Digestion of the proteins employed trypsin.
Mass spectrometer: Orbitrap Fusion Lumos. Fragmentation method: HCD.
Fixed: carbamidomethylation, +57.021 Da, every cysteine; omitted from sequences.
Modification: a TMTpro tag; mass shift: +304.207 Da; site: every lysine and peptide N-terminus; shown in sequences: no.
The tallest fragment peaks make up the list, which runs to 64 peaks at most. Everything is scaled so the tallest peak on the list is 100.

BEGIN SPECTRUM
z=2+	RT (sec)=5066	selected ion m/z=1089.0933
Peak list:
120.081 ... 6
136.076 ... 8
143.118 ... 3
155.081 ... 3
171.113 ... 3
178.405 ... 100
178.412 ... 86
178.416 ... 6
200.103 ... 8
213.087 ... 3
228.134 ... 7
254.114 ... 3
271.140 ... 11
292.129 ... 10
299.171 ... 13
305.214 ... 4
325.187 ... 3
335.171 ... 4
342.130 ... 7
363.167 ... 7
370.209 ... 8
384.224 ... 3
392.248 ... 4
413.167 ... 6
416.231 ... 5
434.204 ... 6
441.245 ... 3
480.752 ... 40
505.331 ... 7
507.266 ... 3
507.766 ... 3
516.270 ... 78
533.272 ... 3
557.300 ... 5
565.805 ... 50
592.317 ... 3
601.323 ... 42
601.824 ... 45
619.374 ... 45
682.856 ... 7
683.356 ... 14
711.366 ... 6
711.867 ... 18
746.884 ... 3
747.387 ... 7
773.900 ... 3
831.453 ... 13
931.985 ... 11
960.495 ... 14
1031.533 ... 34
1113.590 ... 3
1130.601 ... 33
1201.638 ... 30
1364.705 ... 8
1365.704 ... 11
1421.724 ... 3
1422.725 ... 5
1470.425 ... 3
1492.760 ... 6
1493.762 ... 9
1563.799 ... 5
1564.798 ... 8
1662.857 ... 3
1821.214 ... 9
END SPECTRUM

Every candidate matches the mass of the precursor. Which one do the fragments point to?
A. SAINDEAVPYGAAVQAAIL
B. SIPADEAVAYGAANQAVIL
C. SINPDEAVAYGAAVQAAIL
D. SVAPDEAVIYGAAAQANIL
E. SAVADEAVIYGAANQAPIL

SINPDEAVAYGAAVQAAIL, listed as C. Compare the matched b and y ions: 7 for A, 2 for B, 13 for C, 1 for D and 2 for E.

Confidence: 99%
Fragment matches: b1+ 392.248, b2+ 505.331, b3+ 619.374, b5+ 831.453, b6+ 960.495, b7+ 1031.533, b8+ 1130.601, b9+ 1201.638, b10+ 1364.705, b11+ 1421.724, b12+ 1492.760, b13+ 1563.799, b14+ 1662.857, GAA internal 200.103, QAA internal 271.140, AYG internal 292.129, AVQ internal 299.171, INP internal 325.187, PDE internal 342.130, AYGA internal 363.167, AAVQ internal 370.209, QAAI internal 384.224, PDEA internal 413.167, imm Y 136.076, tag ion 305.214, b10+ M+1 1365.704, b12+ M+1 1493.762, b13+ M+1 1564.798